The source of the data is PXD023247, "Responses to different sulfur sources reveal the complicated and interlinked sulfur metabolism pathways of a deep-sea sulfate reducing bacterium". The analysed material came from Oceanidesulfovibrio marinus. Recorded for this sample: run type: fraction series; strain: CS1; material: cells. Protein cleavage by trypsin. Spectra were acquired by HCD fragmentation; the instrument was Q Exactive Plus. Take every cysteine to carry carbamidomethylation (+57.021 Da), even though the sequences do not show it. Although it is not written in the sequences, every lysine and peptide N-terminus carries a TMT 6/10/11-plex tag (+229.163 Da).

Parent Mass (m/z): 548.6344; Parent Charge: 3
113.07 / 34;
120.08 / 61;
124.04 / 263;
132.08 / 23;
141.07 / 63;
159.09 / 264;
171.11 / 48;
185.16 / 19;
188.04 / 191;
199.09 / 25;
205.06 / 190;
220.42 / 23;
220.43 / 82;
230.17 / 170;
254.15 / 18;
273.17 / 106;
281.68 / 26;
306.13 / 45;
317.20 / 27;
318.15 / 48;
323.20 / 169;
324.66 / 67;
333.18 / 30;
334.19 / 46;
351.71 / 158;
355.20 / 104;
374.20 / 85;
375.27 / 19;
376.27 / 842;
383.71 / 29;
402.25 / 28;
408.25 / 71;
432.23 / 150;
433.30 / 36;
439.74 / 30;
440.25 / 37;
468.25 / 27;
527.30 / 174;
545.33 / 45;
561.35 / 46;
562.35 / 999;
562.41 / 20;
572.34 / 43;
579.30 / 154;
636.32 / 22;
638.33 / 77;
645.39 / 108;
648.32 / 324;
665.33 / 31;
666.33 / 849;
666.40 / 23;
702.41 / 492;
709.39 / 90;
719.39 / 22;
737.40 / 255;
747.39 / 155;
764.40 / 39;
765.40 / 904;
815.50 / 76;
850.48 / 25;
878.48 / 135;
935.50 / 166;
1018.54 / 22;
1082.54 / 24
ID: SDFSVIGM[Oxidation]WK
Estimated confidence: near certain
Monoisotopic mass: 1642.8795 Da
Precursor error: +1.2 ppm
Matched intensity: 84%
Backbone bonds with an ion: 9 of 9
Protein: Dissimilatory-type sulfite reductase subunit alpha (dsrA, A0A6P1ZMT0)
Observed mass: 1642.881 Da
Peaks accounted for:
376.27  y1
562.35  y2
281.68  y2^2
709.39  y3
355.20  y3^2
383.71  y4^2
440.25  y5^2
317.20  b1
432.23  b2
579.30  b3
666.33  b4
765.40  b5
878.48  b6
935.50  b7
1082.54  b8
545.33  y2-17
273.17  y2-17^2
645.39  y3-64
323.20  y3-64^2
702.41  y4-64
351.71  y4-64^2
815.50  y5-64
408.25  y5-64^2
648.32  b4-18
747.39  b5-18
1018.54  b8-64
638.33  a4
737.40  a5
850.48  a6
527.30  parent-64^3
171.11  int. IG
205.06  int. GM[Oxidation]
318.15  int. IGM[Oxidation]
120.08  immonium F
159.09  immonium W
230.17  intact tag